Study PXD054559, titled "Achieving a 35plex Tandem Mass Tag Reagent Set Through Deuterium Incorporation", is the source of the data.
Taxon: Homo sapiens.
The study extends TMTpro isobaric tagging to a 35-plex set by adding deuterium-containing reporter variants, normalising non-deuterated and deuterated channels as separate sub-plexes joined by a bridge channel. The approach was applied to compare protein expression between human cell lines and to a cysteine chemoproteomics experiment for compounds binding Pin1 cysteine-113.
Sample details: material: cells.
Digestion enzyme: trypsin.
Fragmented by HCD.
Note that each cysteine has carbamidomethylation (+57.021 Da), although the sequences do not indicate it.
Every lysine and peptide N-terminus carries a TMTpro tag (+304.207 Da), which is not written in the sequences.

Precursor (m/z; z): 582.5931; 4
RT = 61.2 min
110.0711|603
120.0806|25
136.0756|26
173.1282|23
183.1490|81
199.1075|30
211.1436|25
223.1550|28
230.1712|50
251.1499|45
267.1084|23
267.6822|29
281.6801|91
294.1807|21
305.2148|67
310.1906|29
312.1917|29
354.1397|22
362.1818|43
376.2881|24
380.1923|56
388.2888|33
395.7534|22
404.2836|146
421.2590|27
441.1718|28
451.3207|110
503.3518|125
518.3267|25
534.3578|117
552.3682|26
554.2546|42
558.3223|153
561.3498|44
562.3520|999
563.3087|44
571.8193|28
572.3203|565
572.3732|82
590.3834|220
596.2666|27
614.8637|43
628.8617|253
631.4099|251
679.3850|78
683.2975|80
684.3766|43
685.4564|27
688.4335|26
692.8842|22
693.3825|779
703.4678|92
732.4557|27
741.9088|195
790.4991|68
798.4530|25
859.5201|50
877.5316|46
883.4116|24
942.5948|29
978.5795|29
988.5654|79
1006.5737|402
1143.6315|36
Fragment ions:
m/z 110.07: immonium H
m/z 183.15: int PI-CO
m/z 199.11: int TP
m/z 211.14: int PI
m/z 223.16: int HL-CO
m/z 251.15: int HL
m/z 267.11: int EH
m/z 267.68: y2^2
m/z 294.18: int PIT-H2O
m/z 305.21: cleaved tag
m/z 312.19: int PIT
m/z 354.14: int SEH
m/z 362.18: int EHL-H2O
m/z 376.29: a1
m/z 380.19: int EHL
m/z 404.28: b1
m/z 441.17: int SSEH
m/z 451.32: y1
m/z 503.35: b2
m/z 534.36: y2
m/z 572.32: b8^2
m/z 572.37: b3-H2O
m/z 590.38: b3
m/z 628.86: b9^2
m/z 631.41: y3
m/z 684.38: b10-H2O^2
m/z 685.46: b4-H2O
m/z 693.38: b10^2
m/z 703.47: b4
m/z 732.46: y4
m/z 741.91: b11^2
m/z 790.50: b5
m/z 798.45: b12^2
m/z 859.52: b6-H2O
m/z 877.53: b6
m/z 942.59: y6
m/z 978.58: a7
m/z 988.57: b7-H2O
m/z 1006.57: b7
m/z 1143.63: b8
Candidate: VVSISSEHLEPITPT[-18.0106]K (prob. 0.85)
PTMs: dehydration on T15 | Formula: C93[13C]14H177N21[15N]4O31 | Mass error: +1.7 ppm | Share of listed intensity explained: 71% | From protein: Transcription elongation factor SPT5 (SUPT5H, O00267) | Location: 1022-1037 | Taxon: Homo sapiens | Neutral mass: 2326.343 Da | Order taken from the database: none